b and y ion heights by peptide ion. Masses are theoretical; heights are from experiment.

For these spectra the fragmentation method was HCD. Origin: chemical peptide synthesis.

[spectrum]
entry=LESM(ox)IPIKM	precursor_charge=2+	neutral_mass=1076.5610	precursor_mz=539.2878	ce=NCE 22
mass/charge	norm. int.	label
150.058	6	y1
243.134	59	b2
278.153	23	y2
330.166	3	b3
391.237	2	y3
418.224	8	y7(2+)
464.762	6	b8(2+)
477.201	11	b4
482.746	2	y8(2+)
488.290	50	y4
590.285	32	b5
601.374	6	y5
687.338	4	b6
748.410	4	y6
800.422	29	b7
835.442	100	y7
928.517	4	b8
964.484	17	y8

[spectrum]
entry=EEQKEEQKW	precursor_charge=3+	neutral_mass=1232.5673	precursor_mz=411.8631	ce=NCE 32
mass/charge	norm. int.	label
205.097	100	y1
259.092	11	b2
333.192	86	y2
360.172	8	y5(2+)
424.219	21	y6(2+)
461.251	10	y3
515.246	34	b4
590.293	23	y4
719.336	37	y5

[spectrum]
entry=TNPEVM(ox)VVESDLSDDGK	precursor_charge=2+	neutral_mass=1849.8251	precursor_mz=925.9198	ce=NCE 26
mass/charge	norm. int.	label
204.134	5	y2
216.098	9	b2
442.193	10	b4
521.220	7	y5
541.262	9	b5
634.304	6	y6
688.297	8	b6
787.365	5	b7
818.375	100	y15(2+)
836.363	12	y8
886.434	6	b8
965.406	17	y9
1064.474	24	y10
1163.543	17	y11
1310.578	22	y12
1409.646	11	y13
1635.742	5	y15

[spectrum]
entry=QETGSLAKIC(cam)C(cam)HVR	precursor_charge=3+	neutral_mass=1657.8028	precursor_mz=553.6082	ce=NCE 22
mass/charge	norm. int.	label
175.119	3	y1
258.108	23	b2
359.156	3	b3
422.699	6	y6(2+)
486.747	9	y7(2+)
522.266	27	y8(2+)
544.774	11	b10(2+)
571.277	3	y4
578.808	21	y9(2+)
622.324	15	y10(2+)
650.834	47	y11(2+)
701.358	100	y12(2+)
731.308	7	y5
765.879	12	y13(2+)

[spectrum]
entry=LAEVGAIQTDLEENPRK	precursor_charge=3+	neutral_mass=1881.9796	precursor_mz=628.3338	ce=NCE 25
mass/charge	norm. int.	label
147.113	5	y1
185.128	39	b2
314.171	33	b3
400.267	3	y3
413.239	8	b4
470.261	2	b5
500.757	1	y8(2+)
514.310	4	y4
541.298	3	b6
551.280	5	y9(2+)
615.310	18	y10(2+)
671.852	23	y11(2+)
707.370	13	y12(2+)
735.881	100	y13(2+)
772.395	4	y6
785.415	49	y14(2+)
849.936	64	y15(2+)
885.455	31	y16(2+)
1000.506	2	y8
1101.553	5	y9
1229.612	4	y10

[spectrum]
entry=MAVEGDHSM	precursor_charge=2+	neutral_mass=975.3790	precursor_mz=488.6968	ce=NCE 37
mass/charge	norm. int.	label
150.058	6	y1
203.085	100	b2
237.090	6	y2
302.153	10	b3
374.149	52	y3
489.176	9	y4
546.198	36	y5
675.240	35	y6
774.309	27	y7
827.335	8	b8
845.346	23	y8

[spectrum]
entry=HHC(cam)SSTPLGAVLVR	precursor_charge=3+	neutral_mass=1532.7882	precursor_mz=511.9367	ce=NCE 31
mass/charge	norm. int.	label
175.119	19	y1
261.598	2	b4(2+)
274.187	3	y2
275.125	18	b2
355.637	2	b6(2+)
387.271	16	y3
404.164	3	b7(2+)
412.771	19	y8(2+)
486.340	14	y4
489.217	5	b9(2+)
522.188	3	b4
557.377	13	y5
609.220	2	b5
614.398	100	y6
710.267	16	b6
727.482	28	y7
824.535	26	y8